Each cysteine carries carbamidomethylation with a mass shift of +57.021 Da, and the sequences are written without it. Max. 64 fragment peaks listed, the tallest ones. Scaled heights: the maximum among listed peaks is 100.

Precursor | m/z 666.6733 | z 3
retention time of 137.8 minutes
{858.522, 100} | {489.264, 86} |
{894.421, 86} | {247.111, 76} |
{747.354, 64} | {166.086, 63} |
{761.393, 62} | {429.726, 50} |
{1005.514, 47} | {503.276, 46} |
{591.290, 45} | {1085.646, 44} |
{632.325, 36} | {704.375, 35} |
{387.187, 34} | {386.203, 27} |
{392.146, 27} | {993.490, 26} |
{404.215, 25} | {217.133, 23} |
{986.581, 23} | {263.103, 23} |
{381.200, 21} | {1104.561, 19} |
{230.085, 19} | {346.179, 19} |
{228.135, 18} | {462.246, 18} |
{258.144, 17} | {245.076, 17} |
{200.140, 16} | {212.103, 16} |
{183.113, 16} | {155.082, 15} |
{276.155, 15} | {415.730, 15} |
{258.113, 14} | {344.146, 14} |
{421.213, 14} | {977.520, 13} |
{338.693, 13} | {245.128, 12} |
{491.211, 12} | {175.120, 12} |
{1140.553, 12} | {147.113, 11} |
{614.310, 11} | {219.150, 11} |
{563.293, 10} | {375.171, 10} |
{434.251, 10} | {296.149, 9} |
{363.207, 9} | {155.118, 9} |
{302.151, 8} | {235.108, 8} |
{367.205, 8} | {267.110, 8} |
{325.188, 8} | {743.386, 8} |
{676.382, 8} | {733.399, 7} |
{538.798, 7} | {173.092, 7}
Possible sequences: {"PNLHEIGPFVFDEVQEK": "high, 99%"}
PTMs: none | Explained intensity: 63% | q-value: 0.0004 | Organism: Caenorhabditis elegans | Measured neutral mass: 1996.998 Da | Order taken from the database: P1-N2
Peak identities:
147.113 → y1
276.155 → y2
404.215 → y3
503.276 → y4
632.325 → y5
747.354 → y6
894.421 → y7
993.490 → y8
1140.553 → y9
212.103 → b2
325.188 → b3
462.246 → b4
591.290 → b5
296.149 → b5 2+
704.375 → b6
761.393 → b7
381.200 → b7 2+
429.726 → b8 2+
1005.514 → b9
258.144 → y2-H2O
386.203 → y3-H2O
387.187 → y3-NH3
614.310 → y5-H2O
743.386 → b7-H2O
421.213 → b8-NH3 2+
434.251 → a4
563.293 → a5
676.382 → a6
733.399 → a7
977.520 → a9
155.082 → internal-GP
200.140 → internal-NL-CO
217.133 → internal-PF-CO
228.135 → internal-NL
235.108 → internal-FD-CO
245.076 → internal-DE
245.128 → internal-PF
263.103 → internal-FD
267.110 → internal-HE
302.151 → internal-GPF
344.146 → internal-DEV
392.146 → internal-FDE
491.211 → internal-VFDE

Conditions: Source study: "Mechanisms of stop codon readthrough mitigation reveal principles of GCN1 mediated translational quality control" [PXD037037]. The study's record names Caenorhabditis elegans and Homo sapiens. The digesting enzyme was trypsin. Instrument: Q Exactive HF (fragmentation by HCD).